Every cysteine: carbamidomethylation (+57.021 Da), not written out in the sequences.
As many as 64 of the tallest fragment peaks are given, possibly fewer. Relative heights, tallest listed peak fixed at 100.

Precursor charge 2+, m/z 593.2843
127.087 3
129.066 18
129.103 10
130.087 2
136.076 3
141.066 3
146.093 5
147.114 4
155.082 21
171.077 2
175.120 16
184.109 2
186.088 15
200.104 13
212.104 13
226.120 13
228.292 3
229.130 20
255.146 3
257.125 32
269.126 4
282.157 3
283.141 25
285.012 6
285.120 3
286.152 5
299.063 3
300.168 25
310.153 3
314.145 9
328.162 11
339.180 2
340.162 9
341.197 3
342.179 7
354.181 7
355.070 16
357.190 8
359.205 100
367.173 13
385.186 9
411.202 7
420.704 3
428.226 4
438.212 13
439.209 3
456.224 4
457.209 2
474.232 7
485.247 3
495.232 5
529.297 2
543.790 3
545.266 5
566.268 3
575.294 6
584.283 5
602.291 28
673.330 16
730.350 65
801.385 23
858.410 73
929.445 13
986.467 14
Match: AGAGAGAGAGADPSR
Posterior probability: 0.99
Modified residues: none | Chemical formula: C46H76N18O19 | Calculated monoisotopic mass: 1184.5534 Da | Order not fixed by the main ion series: A1-G2, P13-S14
Ion assignments: 129.066 is b2, 175.120 is y1, 186.088 is internal-GAG, 200.104 is b3, 229.130 is a4, 257.125 is b4, 300.168 is a5, 310.153 is b5-18, 328.162 is b5, 341.197 is y3-18, 342.179 is y3-17, 357.190 is a6, 359.205 is y3, 367.173 is b6-18, 385.186 is b6, 420.704 is y10-18^2, 428.226 is a7, 438.212 is b7-18, 456.224 is b7, 457.209 is y4-17, 474.232 is y4, 495.232 is b8-18, 545.266 is y5, 566.268 is b9-18, 584.283 is b9, 602.291 is y6, 673.330 is y7, 730.350 is y8, 801.385 is y9, 858.410 is y10, 929.445 is y11, 986.467 is y12

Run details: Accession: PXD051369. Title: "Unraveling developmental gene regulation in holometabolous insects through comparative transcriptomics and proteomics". The material is from Bombyx mori. Sample details: material: whole animal; time: pupa, day 3 post-pupation; stage: pupa. Enzymatic digestion was performed using trypsin. Instrument: Orbitrap Exploris 480; fragmentation: HCD.